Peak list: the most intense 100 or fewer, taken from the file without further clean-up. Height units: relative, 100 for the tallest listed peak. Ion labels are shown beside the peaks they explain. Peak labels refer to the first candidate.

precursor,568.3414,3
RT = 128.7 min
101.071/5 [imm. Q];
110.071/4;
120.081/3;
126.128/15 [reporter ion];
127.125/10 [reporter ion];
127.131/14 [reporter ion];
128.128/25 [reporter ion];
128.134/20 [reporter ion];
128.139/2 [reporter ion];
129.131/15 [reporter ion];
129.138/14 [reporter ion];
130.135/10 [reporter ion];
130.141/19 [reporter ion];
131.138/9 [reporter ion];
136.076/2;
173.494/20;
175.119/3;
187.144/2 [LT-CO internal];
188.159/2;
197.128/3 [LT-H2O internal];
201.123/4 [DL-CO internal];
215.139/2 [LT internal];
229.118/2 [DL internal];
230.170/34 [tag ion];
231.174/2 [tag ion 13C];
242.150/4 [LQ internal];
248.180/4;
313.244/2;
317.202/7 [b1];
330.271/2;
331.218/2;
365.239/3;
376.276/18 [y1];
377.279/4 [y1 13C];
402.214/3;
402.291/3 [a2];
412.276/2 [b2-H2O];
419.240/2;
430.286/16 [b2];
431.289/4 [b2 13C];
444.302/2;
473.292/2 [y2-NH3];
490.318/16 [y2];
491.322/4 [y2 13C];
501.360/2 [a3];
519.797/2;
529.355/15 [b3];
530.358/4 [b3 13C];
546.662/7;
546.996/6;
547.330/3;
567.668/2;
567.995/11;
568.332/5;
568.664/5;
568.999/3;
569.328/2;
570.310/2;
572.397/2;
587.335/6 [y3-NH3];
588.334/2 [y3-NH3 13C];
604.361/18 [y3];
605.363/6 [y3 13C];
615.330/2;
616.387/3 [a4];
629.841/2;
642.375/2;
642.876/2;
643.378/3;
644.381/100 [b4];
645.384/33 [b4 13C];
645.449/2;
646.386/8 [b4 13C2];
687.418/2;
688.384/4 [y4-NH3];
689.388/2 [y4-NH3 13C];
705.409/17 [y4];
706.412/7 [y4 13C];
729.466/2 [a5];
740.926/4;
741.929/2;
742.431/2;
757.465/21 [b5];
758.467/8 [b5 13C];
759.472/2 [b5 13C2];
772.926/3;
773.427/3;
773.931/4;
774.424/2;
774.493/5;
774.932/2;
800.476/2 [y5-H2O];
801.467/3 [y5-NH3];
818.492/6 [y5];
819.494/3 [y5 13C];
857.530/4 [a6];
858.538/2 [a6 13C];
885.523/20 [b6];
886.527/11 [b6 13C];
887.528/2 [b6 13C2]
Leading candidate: (tmt)-SLVDLQLTNNK(tmt), very strong
Modified residues: a TMT 6/10/11-plex tag on the N-terminus and a TMT 6/10/11-plex tag on K11; Calculated mass: 1702.0031 Da; Precursor error: -0.4 ppm; Explained intensity: 81%; Backbone bonds with an ion: 10 of 10; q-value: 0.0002; Neutral mass: 1702.002 Da

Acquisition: The specimen is from Sus scrofa domesticus. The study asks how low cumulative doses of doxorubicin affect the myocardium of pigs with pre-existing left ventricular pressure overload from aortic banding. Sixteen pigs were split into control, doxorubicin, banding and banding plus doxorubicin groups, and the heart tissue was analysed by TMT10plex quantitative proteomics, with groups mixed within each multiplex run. Recorded for this sample: strain: Large White; material: myocardial tissue. The digestion used trypsin. Fragmentation by HCD; spectra measured on Orbitrap Fusion.